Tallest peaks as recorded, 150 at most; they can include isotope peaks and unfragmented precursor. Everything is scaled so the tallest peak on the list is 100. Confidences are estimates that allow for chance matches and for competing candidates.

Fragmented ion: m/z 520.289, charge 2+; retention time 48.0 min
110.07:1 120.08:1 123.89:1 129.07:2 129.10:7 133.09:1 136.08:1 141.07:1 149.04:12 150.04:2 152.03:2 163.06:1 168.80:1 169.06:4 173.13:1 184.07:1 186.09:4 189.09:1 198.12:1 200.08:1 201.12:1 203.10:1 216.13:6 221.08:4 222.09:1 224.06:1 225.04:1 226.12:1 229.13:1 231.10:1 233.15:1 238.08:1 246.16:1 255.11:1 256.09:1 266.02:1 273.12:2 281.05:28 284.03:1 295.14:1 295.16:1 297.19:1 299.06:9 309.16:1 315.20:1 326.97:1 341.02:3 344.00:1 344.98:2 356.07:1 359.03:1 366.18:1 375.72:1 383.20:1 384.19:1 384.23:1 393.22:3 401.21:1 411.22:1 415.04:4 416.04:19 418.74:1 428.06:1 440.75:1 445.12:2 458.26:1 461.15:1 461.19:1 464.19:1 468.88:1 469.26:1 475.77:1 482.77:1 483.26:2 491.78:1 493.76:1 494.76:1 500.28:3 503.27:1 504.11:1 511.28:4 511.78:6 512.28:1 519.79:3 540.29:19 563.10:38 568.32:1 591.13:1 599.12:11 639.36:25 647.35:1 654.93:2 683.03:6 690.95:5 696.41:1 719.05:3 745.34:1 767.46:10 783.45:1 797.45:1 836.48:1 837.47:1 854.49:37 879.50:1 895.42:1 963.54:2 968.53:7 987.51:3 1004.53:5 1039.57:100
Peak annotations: 246.16 y2 +RA | 393.22 y3 +F | 540.29 y4 +F | 639.36 y5 +V | 767.46 y6 +K | 384.23 y6^2 | 854.49 y7 +S | 491.78 y8^2 +Q | 186.09 b2 +GQ | 273.12 b3 +S | 401.21 b4 +K | 500.28 b5 +V | 647.35 b6 +F | 475.77 b8^2 +FR | 229.13 y2-17 | 375.72 y6-17^2 | 836.48 y7-18 | 837.47 y7-17 | 418.74 y7-18^2 | 482.77 y8-18^2 | 169.06 b2-17 | 255.11 b3-18 | 256.09 b3-17 | 383.20 b4-18 | 384.19 b4-17 | 511.28 precursor-18^2 | 511.78 precursor-17^2 | 1039.57 precursor | 297.19 int. SKV-18 | 315.20 int. SKV | 120.08 Imm-F | 512.28 precursor-17^2 iso1
Best candidate: GQSKVFFRA, 99%
Mods: none
Formula: C48H74N14O12
Intensity explained: 51%
Protein: Myosin-9 (MYH9, P35579)
Residues: 757-765

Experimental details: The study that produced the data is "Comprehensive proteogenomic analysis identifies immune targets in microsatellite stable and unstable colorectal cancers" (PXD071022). The sample originates from Homo sapiens. Conditions of this sample: material: primary tumor tissue (colon); clinical group: colorectal adenocarcinoma; extract: HLA class I peptides (W6/32 immunoprecipitation). No enzymatic digestion preceded the measurement of these peptides. Spectra from Orbitrap Ascend.